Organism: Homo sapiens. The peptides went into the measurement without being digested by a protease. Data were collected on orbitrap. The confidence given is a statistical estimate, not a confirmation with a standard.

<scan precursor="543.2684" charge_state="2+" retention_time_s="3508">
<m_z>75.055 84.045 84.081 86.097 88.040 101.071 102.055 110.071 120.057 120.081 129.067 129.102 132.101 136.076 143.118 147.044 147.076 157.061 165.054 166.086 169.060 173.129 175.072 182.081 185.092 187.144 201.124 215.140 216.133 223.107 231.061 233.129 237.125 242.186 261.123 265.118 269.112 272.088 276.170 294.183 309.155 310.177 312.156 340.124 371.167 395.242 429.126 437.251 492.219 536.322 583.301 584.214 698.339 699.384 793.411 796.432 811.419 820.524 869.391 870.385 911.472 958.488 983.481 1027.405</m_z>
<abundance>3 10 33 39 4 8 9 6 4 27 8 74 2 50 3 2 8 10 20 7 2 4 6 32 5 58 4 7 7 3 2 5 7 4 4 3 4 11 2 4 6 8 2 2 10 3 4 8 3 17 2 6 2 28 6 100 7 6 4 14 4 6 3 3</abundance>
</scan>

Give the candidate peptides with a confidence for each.
SSDPYVRVY
P(correct): 99%

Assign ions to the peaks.
182.081,y1
437.251,y3
536.322,y4
699.384,y5
796.432,y6
911.472,y7
175.072,b2
157.061,b2-H2O
272.088,b3-H2O
147.076,a2
88.040,Imm-D
136.076,Imm-Y
Probably co-isolated: KFIDTTSKF (2+), giving y1 166.086, b2 276.170, y2 294.183, y6 698.339, b7 793.411, y7 811.419, y8 958.488